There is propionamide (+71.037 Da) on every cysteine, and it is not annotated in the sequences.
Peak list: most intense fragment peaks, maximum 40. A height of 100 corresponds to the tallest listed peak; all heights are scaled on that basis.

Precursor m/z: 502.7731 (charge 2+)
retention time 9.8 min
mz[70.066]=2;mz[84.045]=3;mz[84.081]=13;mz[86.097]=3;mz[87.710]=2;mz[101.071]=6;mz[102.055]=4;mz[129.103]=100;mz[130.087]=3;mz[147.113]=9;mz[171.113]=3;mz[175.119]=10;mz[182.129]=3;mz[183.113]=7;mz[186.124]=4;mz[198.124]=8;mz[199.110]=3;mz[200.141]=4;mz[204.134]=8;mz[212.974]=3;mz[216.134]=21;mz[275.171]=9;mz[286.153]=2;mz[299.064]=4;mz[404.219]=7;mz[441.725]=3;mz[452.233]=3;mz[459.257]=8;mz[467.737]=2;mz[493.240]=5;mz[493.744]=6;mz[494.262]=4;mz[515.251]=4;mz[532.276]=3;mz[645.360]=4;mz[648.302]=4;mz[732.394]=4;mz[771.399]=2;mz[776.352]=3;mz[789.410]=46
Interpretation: SKGSLQEAGK
Probability: 0.99
Formula: C41H73N13O16
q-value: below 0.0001
Species: Bos taurus
Measured neutral mass: 1003.532 Da
Residues whose order the peaks leave open: none
Annotation: imm. E-H2O = 84.05, imm. K-NH3 = 84.08, imm. L/I = 86.10, imm. Q = 101.07, imm. E = 102.06, y1-H2O+ = 129.10, y1-NH3+ = 130.09, y1+ = 147.11, y2-H2O+ = 186.12, b2-H2O+ = 198.12, b2-NH3+ = 199.11, y2+ = 204.13, b2+ = 216.13, y3+ = 275.17, y4+ = 404.22, y9++ = 459.26, p-NH3++ = 494.26, y5-NH3+ = 515.25, y5+ = 532.28, y6+ = 645.36, y7+ = 732.39, y8-H2O+ = 771.40, y8+ = 789.41

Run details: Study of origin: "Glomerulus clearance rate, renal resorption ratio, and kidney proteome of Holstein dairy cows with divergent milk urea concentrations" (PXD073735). The sample comes from Bos taurus. The sample: strain: German Holstein; material: kidney cortex and medulla; medium: total mixed ration, 15% crude protein. The protease used was trypsin. The instrument in this experiment was Q Exactive HF.